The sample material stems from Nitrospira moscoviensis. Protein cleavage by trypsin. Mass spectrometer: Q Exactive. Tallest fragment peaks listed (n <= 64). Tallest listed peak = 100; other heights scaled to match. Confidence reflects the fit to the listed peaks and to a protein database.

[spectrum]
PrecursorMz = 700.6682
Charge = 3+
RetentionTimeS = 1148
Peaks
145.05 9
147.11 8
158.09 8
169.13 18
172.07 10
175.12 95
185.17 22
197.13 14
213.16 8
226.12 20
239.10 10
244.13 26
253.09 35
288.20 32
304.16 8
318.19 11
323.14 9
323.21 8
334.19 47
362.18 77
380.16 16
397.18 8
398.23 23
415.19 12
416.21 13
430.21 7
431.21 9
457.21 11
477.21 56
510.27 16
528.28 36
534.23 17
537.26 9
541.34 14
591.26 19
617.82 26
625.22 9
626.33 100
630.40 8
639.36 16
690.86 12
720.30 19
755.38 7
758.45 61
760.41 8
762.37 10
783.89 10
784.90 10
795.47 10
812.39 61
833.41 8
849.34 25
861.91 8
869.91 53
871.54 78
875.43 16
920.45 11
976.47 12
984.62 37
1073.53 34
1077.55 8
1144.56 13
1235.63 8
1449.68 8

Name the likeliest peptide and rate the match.
(-17.03)-QLHDGGEEPPFDRHVVER (99%)

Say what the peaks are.
158.09 (y1-NH3+), 175.12 (y1+), 197.13 (a2+), 253.09 (int(HD)), 304.16 (y2+), 334.19 (a3+), 362.18 (b3+), 398.23 (y6++), 457.21 (int(PPFD)), 477.21 (b4+), 534.23 (b5+), 591.26 (b6+), 617.82 (y10-NH3++), 626.33 (y10++), 639.36 (y5+), 690.86 (y11++), 720.30 (b7+), 755.38 (y12++), 783.89 (y13++), 795.47 (y6+), 812.39 (y14++), 849.34 (b8+), 869.91 (y15++)
Probable second peptide in the scan: HKEGYFPVAPTDTQQDIR, charge 3, m/z 701.35; its peaks: 288.20 (y2+), 762.37 (b6+), 875.43 (y7+), 1073.53 (y9+), 1144.56 (y10+)